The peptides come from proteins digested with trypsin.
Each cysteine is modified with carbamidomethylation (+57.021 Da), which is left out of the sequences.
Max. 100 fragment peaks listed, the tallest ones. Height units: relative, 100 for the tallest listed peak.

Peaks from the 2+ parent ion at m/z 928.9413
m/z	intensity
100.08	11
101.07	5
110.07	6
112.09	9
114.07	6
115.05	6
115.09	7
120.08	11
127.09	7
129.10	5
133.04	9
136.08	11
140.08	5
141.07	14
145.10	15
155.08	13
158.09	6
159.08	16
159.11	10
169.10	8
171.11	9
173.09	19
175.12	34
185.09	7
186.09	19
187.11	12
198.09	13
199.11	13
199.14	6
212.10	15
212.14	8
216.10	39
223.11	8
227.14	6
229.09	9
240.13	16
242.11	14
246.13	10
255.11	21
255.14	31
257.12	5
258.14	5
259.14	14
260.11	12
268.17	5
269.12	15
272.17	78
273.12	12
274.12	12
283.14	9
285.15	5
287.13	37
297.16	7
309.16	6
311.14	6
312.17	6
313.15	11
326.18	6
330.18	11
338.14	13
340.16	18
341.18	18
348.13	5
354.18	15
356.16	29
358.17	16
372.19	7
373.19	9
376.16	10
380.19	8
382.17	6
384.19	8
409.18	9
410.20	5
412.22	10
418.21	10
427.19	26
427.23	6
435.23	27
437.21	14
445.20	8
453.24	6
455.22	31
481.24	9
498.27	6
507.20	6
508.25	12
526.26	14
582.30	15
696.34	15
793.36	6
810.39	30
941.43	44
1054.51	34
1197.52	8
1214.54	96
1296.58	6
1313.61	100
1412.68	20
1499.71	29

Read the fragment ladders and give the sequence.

In neutral form, the 2+ precursor at m/z 928.9413 has a mass of 1855.868 Da.

Start at 19.018 (water plus a proton) and follow the y series from the C-terminus:
y1 175.12: +156.10 = R
y2 272.17: +97.05 = P
y3 435.23: +163.06 = Y
y4 582.30: +147.07 = F
y5 696.34: +114.04 = N
y6 810.39: +114.05 = N
y7 941.43: +131.04 = M
y8 1054.51: +113.08 = L/I
y9 1214.54: +160.03 = C(+57.02)
y10 1313.61: +99.07 = V
y11 1412.68: +99.07 = V
y12 1499.71: +87.03 = S
From the last y ion up to MH+: 357.17 = an open gap

b series from the N-terminal end, starting value H+ (1.007):
b2 173.09: +172.08 = a gap (could be A + T, in either order)
b 287.13: +114.04 = a mass that would fit N, or G + G
b 358.17: +71.04 = A
b 445.20: +87.03 = S

These singly charged ions give only part of the sequence: [gap 172.08][gap 114.04]ASVVCLMNNFYPR. L is written for L/I.

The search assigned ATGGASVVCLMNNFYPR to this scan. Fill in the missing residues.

172.08 = AT (calculated 172.085)
114.04 = GG (calculated 114.043)
Total: 1855.871 Da calculated, 1855.868 Da from the precursor.

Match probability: 99%
Fragment annotation: 112.09 = immonium R-NH3, 115.05 = GG internal, 120.08 = immonium F, 133.04 = immonium C(cam), 136.08 = immonium Y, 141.07 = TG-H2O internal, 145.10 = a2, 155.08 = b2-H2O, 158.09 = y1-NH3, 159.08 = TG internal, 159.11 = SV-CO internal, 169.10 = SV-H2O internal, 173.09 = b2, 175.12 = y1, 186.09 = GGA internal, 187.11 = SV internal, 198.09 = TGG-H2O internal, 199.14 = VV internal, 212.10 = b3-H2O, 216.10 = TGG internal, 229.09 = NN internal, 240.13 = ASV-H2O internal, 246.13 = CL-CO internal, 255.14 = y2-NH3, 258.14 = ASV internal, 259.14 = a4, 260.11 = VC internal, 269.12 = b4-H2O, 272.17 = y2, 273.12 = GGAS internal, 274.12 = CL internal, 287.13 = b4, 330.18 = a5, 340.16 = b5-H2O, 358.17 = b5, 373.19 = VCL internal, 376.16 = NNF internal, 418.21 = y3-NH3, 427.19 = b6-H2O, 435.23 = y3, 445.20 = b6, 507.20 = MNNF internal, 526.26 = b7-H2O, 582.30 = y4, 696.34 = y5, 793.36 = y6-NH3, 810.39 = y6, 941.43 = y7, 1054.51 = y8, 1197.52 = y9-NH3, 1214.54 = y9, 1296.58 = y10-NH3, 1313.61 = y10, 1412.68 = y11, 1499.71 = y12